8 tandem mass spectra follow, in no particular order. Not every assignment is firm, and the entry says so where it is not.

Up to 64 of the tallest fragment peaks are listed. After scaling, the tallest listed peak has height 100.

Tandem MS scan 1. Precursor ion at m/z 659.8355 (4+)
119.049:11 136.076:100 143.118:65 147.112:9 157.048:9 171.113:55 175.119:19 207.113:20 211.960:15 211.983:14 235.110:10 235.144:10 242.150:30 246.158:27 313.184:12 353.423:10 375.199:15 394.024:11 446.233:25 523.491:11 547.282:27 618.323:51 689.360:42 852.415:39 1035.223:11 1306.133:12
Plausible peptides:
1) AVAVGITGVQ[Deamidated]VDGM[Oxidation]DALAVYAATAEAR, probability 75%
2) AVAVGITGVQVDGM[Oxidation]DALAVYAATAEAR selected as M+1, probability 15%
Organism: Bacillus subtilis
Fragment assignments (top candidate): 136.076 [imm(Y)] | 143.118 [a2] | 171.113 [b2] | 175.119 [y1] | 207.113 [int. YA-CO] | 235.110 [int. YA] | 242.150 [b3] | 246.158 [y2] | 375.199 [y3] | 446.233 [y4] | 547.282 [y5] | 618.323 [y6] | 689.360 [y7] | 852.415 [y8]

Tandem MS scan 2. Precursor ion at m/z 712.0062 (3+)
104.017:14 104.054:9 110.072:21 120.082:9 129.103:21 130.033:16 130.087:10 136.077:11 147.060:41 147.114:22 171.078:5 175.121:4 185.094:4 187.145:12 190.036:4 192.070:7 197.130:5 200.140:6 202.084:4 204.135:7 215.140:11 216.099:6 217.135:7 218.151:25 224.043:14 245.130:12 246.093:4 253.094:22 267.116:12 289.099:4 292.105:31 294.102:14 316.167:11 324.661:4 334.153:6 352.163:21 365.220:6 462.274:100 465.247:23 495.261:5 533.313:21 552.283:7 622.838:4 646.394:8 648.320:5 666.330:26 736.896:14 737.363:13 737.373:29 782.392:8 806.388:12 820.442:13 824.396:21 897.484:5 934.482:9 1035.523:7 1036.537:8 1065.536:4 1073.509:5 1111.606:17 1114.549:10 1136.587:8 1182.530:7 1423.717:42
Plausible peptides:
1) HDVISNASC[+71.0371]TTNC[+71.0371]LAPFAK, probability 90%
Organism: Bacillus subtilis
Fragment assignments: 110.072 [imm(H)] | 120.082 [imm(F)] | 129.103 [y1-H2O] | 130.087 [y1-NH3] | 147.114 [y1] | 200.140 [y2-H2O] | 202.084 [int. SN] | 216.099 [int. TN] | 217.135 [int. PF-CO] | 218.151 [y2] | 245.130 [int. PF] | 253.094 [b2] | 289.099 [int. NC[+71.0371]] | 316.167 [int. APF] | 324.661 [b6-H2O 2+] | 334.153 [b3-H2O] | 352.163 [b3] | 365.220 [y3] | 462.274 [y4] | 465.247 [b4] | 533.313 [y5] | 552.283 [b5] | 646.394 [y6] | 648.320 [b6-H2O] | 666.330 [b6] | 737.363 [b7] | 806.388 [b8-H2O] | 820.442 [y7] | 824.396 [b8] | 934.482 [y8] | 1035.523 [y9] | 1136.587 [y10] | 1182.530 [b11-H2O]

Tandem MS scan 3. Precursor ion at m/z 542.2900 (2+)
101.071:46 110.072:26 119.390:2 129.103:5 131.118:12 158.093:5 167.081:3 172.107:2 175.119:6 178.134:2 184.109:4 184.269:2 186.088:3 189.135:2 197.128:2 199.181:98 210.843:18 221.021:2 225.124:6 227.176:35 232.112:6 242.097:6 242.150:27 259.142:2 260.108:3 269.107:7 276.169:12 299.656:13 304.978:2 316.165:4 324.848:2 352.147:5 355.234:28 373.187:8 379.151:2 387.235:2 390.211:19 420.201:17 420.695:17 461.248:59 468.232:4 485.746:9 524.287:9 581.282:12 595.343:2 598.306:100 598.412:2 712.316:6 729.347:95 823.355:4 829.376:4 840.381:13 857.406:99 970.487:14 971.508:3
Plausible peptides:
1) ILQMHANSR[Methyl], probability 85%
Organism: Bacillus subtilis
Fragment assignments: 101.071 [imm(Q)] | 110.072 [imm(H)] | 158.093 [int. AN-CO] | 172.107 [y1-NH3] | 186.088 [int. AN] | 189.135 [y1] | 199.181 [a2] | 227.176 [b2] | 232.112 [int. QM-CO] | 242.150 [int. LQ] | 259.142 [y2-NH3] | 260.108 [int. QM] | 269.107 [int. MH] | 276.169 [y2] | 299.656 [y5 2+] | 355.234 [b3] | 373.187 [y3-NH3] | 390.211 [y3] | 420.201 [y7-H2O 2+] | 420.695 [y7-NH3 2+] | 461.248 [y4] | 485.746 [y8 2+] | 581.282 [y5-NH3] | 598.306 [y5] | 712.316 [y6-NH3] | 729.347 [y6] | 840.381 [y7-NH3] | 857.406 [y7] | 970.487 [y8]

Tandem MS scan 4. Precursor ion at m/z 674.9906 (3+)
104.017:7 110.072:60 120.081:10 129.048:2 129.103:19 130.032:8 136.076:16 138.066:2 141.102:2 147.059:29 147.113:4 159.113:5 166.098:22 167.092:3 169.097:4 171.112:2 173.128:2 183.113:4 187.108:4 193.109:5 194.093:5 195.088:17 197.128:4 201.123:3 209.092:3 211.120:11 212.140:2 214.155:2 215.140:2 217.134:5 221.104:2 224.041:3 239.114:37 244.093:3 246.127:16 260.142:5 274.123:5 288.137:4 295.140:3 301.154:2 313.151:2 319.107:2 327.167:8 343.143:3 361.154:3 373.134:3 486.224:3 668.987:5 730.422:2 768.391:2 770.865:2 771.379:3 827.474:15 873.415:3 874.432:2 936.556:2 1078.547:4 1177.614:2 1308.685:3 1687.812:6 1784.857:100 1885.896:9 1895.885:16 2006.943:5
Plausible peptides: no reliable match

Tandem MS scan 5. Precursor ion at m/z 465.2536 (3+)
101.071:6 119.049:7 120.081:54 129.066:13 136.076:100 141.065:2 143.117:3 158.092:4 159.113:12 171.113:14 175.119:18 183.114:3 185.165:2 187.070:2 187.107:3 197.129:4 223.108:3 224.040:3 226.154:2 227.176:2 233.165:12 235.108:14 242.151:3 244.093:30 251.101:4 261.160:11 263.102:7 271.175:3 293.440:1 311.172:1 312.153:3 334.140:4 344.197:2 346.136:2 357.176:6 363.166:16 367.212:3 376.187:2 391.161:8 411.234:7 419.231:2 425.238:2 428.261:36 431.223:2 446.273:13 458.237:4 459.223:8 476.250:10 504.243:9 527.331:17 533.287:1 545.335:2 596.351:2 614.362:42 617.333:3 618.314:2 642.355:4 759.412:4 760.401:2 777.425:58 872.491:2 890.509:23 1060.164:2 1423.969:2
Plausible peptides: unidentified

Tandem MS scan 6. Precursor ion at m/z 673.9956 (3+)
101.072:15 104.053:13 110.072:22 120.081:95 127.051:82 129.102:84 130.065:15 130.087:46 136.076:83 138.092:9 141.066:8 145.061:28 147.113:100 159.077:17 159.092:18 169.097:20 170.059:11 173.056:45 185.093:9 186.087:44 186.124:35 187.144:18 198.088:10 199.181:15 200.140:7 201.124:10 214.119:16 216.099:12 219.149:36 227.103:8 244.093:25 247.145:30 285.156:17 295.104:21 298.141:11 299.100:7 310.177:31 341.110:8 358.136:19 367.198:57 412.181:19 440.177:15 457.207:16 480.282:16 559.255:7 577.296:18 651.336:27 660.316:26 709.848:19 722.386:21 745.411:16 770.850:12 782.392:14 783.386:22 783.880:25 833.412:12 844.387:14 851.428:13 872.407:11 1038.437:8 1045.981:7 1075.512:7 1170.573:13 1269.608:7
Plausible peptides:
1) GDANVFVFPSLEAGNIGYK with a sodium ion in place of a proton (+21.982 Da) (unlocalised), probability 90%
Organism: Bacillus subtilis
Fragment assignments: 120.081 [imm(F)] | 129.102 [y1-H2O] | 130.087 [y1-NH3] | 136.076 [imm(Y)] | 145.061 [a2] | 147.113 [y1] | 173.056 [b2] | 185.093 [int. PS] | 186.087 [int. AN] | 186.124 [int. NV-CO] | 201.124 [int. SL] | 214.119 [int. NV] | 216.099 [a3] | 219.149 [int. VF-CO] | 244.093 [b3] | 247.145 [int. VF] | 285.156 [int. ANV] | 310.177 [y2] | 341.110 [b4-NH3] | 358.136 [b4] | 367.198 [y3] | 440.177 [b5-NH3] | 457.207 [b5] | 480.282 [y4] | 577.296 [y5-NH3] | 722.386 [y7] | 782.392 [y14 2+] | 1170.573 [y11]

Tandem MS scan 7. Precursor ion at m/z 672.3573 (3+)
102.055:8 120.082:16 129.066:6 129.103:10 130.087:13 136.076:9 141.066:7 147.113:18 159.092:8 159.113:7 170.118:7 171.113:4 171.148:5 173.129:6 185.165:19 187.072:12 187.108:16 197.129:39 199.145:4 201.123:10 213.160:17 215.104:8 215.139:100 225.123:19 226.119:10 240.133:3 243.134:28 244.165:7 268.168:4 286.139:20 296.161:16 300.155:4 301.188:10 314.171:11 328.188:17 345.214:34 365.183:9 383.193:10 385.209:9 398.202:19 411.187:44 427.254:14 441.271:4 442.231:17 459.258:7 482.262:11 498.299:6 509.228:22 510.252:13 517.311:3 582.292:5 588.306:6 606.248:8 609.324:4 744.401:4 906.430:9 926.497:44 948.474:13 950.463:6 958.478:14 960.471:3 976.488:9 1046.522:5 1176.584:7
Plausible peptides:
1) ELADVVLVDIPQLENPTK, carrying a sodium ion in place of a proton (+21.982 Da) at an undetermined site, probability 90%
Organism: Bacillus subtilis
Fragment assignments: 102.055 [a1] | 129.103 [y1-H2O] | 130.087 [y1-NH3] | 147.113 [y1] | 171.148 [int. VV-CO] | 185.165 [int. VL-CO] | 187.072 [int. AD] | 187.108 [int. DV-CO] | 199.145 [int. VV] | 213.160 [int. VL] | 215.104 [int. DV] | 215.139 [a2] | 225.123 [b2-H2O] | 226.119 [int. PQ] | 243.134 [b2] | 286.139 [y5-NH3 2+] | 296.161 [b3-H2O] | 300.155 [int. LAD] | 314.171 [b3] | 328.188 [y3-NH3] | 345.214 [y3] | 385.209 [int. ADVV] | 411.187 [b4-H2O] | 427.254 [int. DVVL] | 442.231 [y4-NH3] | 459.258 [y4] | 510.252 [b5-H2O] | 582.292 [int. PQLEN] | 588.306 [y5] | 609.324 [b6-H2O] | 744.401 [y13 2+] | 926.497 [y8] | 958.478 [b9-H2O] | 976.488 [b9] | 1176.584 [y10]

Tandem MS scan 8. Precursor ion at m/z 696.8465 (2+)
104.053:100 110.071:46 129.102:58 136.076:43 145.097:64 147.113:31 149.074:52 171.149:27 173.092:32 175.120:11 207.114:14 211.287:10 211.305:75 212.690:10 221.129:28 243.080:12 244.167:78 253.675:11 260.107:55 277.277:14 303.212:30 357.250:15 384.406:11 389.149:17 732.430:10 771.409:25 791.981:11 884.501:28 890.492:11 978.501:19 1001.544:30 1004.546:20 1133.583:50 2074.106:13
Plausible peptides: no peptide assigned

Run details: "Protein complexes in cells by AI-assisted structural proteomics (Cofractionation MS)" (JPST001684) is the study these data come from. The sample was obtained from Bacillus subtilis subsp. subtilis str. 168. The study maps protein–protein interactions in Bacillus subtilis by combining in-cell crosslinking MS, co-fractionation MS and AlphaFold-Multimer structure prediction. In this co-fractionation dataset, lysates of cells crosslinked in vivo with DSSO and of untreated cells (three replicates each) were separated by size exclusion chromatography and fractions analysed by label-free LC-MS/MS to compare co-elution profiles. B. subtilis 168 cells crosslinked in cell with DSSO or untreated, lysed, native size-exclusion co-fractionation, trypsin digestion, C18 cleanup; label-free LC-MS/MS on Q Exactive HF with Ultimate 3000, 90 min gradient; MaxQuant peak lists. The proteins underwent trypsin digestion.